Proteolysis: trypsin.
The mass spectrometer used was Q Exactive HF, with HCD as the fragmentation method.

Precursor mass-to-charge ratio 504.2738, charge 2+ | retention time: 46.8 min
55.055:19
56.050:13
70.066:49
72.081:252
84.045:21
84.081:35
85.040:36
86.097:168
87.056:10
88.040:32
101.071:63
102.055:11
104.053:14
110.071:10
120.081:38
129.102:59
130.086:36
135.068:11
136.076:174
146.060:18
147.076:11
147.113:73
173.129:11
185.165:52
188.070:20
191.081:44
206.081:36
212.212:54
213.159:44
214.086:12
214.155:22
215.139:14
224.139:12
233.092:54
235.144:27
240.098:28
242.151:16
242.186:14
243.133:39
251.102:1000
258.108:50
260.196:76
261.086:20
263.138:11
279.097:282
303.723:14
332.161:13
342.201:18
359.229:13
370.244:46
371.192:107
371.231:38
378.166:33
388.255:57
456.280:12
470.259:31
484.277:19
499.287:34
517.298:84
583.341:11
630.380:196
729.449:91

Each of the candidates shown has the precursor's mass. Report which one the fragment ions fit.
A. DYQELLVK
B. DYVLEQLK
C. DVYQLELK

It is B, DYVLEQLK.

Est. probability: 99%
Ions assigned: y_1 (147.113); y_2 (260.196); y_3 (388.255); y_4 (517.298); y_5 (630.380); y_6 (729.449); b_2 (279.097); b_3 (378.166); y_1-H2O (129.102); y_1-NH3 (130.086); y_2-H2O (242.186); y_3-H2O (370.244); y_3-NH3 (371.231); y_4-H2O (499.287); b_2-H2O (261.086); a_1 (88.040); a_2 (251.102); VL-CO internal (185.165); VL internal (213.159); QL-CO internal (214.155); LE-CO internal (215.139); YV-CO internal (235.144); EQ-H2O internal (240.098); QL internal (242.151); LE internal (243.133); EQ internal (258.108); YV internal (263.138); VLE internal (342.201); LEQ internal (371.192); VLEQ internal (470.259); LEQL internal (484.277); immonium V (72.081); immonium E-H2O (84.045); immonium K-NH3 (84.081); immonium L/I (86.097); immonium Q (101.071); immonium E (102.055); immonium Y (136.076)